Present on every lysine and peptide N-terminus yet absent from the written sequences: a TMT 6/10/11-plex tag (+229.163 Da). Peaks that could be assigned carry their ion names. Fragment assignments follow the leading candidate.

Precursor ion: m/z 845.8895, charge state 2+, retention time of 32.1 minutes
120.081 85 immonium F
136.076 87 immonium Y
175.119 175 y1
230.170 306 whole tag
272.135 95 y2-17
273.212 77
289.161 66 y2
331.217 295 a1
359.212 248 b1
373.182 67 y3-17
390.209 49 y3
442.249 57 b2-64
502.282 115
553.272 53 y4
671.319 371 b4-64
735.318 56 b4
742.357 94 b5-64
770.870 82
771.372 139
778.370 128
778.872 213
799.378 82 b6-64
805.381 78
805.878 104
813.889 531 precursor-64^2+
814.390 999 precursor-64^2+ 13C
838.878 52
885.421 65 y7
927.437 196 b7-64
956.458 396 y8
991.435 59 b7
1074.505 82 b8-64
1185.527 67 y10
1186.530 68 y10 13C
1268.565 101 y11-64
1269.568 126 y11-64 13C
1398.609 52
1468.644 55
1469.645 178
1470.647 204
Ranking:
* EM(ox)NDAGQFYTNR (prob. 99%)
Mods: oxidation on M2 | Chemical formula: C68[13C]4H108N19[15N]O25S | Backbone bonds with an ion: 9 of 11 | Protein match: Adenylyl cyclase-associated protein (capt, Q9VPX6) | Residues whose order the peaks leave open: N3-D4, G6-Q7

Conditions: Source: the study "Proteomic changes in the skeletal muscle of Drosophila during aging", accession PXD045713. The sample was prepared from Drosophila melanogaster. Sample conditions: run type: fraction series; strain: w1118; material: thorax (skeletal muscle), male; mixed conditions: age 1 week and 8 weeks; fraction: 6. Proteolysis was carried out with trypsin. Acquired on Orbitrap Fusion with HCD.